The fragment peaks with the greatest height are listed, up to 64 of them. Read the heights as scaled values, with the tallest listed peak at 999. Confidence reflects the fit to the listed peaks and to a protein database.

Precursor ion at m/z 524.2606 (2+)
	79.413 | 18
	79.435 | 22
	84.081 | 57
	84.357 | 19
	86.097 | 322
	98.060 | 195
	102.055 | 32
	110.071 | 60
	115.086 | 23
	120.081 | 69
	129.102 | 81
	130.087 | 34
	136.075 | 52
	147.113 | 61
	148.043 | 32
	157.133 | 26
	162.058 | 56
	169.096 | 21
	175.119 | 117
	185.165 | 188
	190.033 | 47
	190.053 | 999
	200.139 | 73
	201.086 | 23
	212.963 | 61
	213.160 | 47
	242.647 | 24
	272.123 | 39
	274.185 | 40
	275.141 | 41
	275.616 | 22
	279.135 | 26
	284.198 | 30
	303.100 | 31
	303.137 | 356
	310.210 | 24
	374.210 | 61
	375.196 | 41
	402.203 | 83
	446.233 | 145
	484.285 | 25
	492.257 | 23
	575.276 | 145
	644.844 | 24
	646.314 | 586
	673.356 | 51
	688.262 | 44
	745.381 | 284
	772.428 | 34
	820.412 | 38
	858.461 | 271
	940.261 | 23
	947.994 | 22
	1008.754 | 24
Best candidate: (+42.01)-M(+15.99)LVAEAAER, 0.99
Chemical formula: C43H74N12O16S
Mass error: +0.0 ppm
Explained intensity: 74%
Bond coverage: 7 of 8
Source protein: Methyltransferase-like 26 (METTL26, Q32KX8)
Position in protein: 1-9
Neutral mass: 1046.507 Da
Order not fixed by the main ion series: A7-E8
Ion assignments:
190.053  b1
646.314  y6
303.137  b2
86.097  imm. L/I
745.381  y7
858.461  y8
185.165  internal-LV-CO
446.233  y4
575.276  y5
175.119  y1
402.203  b3
374.210  a3
162.058  a1
213.160  internal-LV
275.141  a2
375.196  y3
272.123  internal-AEA
102.055  imm. E
284.198  internal-LVA
279.135  y5-H2O^2
492.257  p-CH4SO^2
201.086  internal-AE

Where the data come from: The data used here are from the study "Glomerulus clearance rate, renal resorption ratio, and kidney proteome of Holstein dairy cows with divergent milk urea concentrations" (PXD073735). Source species: Bos taurus. Experimental condition: strain: German Holstein; material: kidney cortex and medulla; medium: total mixed ration, 15% crude protein. The proteins underwent trypsin digestion. For these measurements the instrument was Q Exactive HF.